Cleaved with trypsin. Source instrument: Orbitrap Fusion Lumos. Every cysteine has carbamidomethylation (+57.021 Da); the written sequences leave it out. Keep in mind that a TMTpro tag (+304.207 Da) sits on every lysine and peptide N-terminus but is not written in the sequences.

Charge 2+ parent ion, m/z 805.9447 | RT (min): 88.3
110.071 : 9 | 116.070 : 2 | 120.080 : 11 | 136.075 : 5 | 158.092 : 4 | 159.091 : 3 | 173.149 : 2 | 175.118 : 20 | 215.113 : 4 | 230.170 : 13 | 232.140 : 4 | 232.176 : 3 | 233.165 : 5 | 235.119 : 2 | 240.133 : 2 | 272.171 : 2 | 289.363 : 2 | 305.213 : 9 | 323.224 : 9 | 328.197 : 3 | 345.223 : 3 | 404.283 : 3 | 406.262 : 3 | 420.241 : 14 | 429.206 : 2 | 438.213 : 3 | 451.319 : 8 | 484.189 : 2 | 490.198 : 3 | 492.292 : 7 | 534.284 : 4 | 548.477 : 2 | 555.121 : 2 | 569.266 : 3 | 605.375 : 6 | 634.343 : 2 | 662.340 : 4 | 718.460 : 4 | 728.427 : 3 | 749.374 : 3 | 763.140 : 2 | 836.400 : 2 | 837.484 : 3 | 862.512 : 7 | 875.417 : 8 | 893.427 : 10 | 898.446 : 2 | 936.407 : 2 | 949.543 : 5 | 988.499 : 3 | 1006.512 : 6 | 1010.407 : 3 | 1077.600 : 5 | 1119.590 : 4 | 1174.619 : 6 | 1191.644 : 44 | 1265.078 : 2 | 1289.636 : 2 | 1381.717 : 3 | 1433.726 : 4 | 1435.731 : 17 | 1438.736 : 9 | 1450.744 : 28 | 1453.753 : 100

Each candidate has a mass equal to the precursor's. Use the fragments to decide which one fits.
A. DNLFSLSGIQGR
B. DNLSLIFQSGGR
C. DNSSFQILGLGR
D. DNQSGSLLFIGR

Answer: D (DNQSGSLLFIGR).

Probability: 99%
Identified fragments: 1191.644 -> y11; 175.118 -> y1; 420.241 -> b1; 120.080 -> imm. F; 893.427 -> b6; 305.213 -> cleaved tag; 875.417 -> b6-H2O; 862.512 -> y8; 492.292 -> y4; 605.375 -> y5; 1174.619 -> y11-NH3; 1006.512 -> b7; 949.543 -> y9; 1077.600 -> y10; 215.113 -> y2-NH3; 1119.590 -> b8; 158.092 -> y1-NH3; 662.340 -> b3; 232.140 -> y2; 534.284 -> b2; 718.460 -> y6; 988.499 -> b7-H2O; 345.223 -> y3; 328.197 -> y3-NH3; 749.374 -> b4; 634.343 -> a3